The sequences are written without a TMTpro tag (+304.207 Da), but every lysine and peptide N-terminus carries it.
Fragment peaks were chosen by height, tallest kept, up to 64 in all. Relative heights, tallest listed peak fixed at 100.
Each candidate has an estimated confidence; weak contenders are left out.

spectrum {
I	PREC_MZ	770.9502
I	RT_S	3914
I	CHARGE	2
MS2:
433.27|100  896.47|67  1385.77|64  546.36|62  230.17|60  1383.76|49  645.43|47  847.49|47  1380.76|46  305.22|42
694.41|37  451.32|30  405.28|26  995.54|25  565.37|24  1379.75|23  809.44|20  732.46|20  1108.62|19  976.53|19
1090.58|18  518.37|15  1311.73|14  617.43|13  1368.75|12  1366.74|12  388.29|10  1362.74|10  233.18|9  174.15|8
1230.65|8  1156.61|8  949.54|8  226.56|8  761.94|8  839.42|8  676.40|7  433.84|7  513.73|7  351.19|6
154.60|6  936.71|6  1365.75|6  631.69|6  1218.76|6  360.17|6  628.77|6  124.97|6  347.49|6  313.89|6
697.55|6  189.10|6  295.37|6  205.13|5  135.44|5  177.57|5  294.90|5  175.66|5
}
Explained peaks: y1 = 451.32; y2 = 565.37; y3 = 694.41; y4 = 809.44; y5 = 896.47; y6 = 995.54; y7 = 1108.62; b1 = 433.27; b2 = 546.36; b3 = 645.43; b4 = 732.46; b5 = 847.49; b6 = 976.53; b7 = 1090.58; y3-18 = 676.40; a1 = 405.28; a2 = 518.37; a3 = 617.43; precursor-18^2 = 761.94; whole tag = 305.22
Assignment: QLVSDENK (prob. 99%)
Mods: only the fixed ones; Molecular formula: C54[13C]14H115N13[15N]4O22; Precursor error: +6.8 ppm; Bonds covered: 7 of 7; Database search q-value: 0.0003; From protein: Large ribosomal subunit protein uL3m (Mrpl3, Q99N95); Neutral mass: 1539.886 Da

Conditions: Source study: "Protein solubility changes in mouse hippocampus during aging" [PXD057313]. The biological material was derived from Mus musculus. The sample: run type: fraction series; material: hippocampus; fraction: 40. Digest: trypsin. Fragment spectra were generated by HCD and measured on Orbitrap Exploris 480.